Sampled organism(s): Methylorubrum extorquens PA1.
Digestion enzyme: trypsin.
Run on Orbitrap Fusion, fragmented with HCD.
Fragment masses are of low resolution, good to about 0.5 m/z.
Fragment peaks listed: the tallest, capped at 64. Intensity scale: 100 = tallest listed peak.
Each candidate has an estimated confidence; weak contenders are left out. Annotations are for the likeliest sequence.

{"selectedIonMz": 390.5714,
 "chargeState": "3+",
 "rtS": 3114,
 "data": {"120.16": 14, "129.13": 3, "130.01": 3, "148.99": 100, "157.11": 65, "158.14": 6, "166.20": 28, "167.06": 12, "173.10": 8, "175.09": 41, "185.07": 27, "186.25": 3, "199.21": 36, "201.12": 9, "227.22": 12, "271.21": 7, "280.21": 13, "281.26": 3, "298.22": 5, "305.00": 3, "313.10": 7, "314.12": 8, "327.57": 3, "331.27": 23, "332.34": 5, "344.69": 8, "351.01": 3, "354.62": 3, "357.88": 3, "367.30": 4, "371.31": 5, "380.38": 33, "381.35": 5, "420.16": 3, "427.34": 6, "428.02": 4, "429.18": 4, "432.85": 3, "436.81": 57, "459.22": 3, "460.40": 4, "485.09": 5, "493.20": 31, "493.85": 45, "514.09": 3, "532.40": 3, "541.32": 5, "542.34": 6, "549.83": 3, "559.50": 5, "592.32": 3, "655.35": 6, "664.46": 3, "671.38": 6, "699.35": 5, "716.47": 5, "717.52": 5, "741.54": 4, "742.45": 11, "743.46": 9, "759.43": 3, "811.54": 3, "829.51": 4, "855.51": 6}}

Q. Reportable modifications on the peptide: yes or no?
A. None to report.

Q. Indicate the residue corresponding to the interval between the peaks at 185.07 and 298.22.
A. The observed gap, 113.15, agrees with the residue mass of leucine or isoleucine (L/I), 113.08.

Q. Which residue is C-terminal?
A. That is arginine (R).

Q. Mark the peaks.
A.
175.09,y1 +R
331.27,y2 +R
166.20,y2²⁺
344.69,y5²⁺ +ELD
759.43,y6 +A
380.38,y6²⁺
436.81,y7²⁺ +L
493.20,y8²⁺ +I
549.83,y9²⁺ +L
185.07,b2 +AL
298.22,b3 +I
314.12,y2-NH3
742.45,y6-NH3
157.11,a2 or y1-H2O
280.21,b3-H2O or y4²⁺

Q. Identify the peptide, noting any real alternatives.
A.
  ALILAELDRR (99%)

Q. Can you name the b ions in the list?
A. b2 and b3.

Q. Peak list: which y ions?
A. y1, y2, y5, y6, y7, y8 and y9.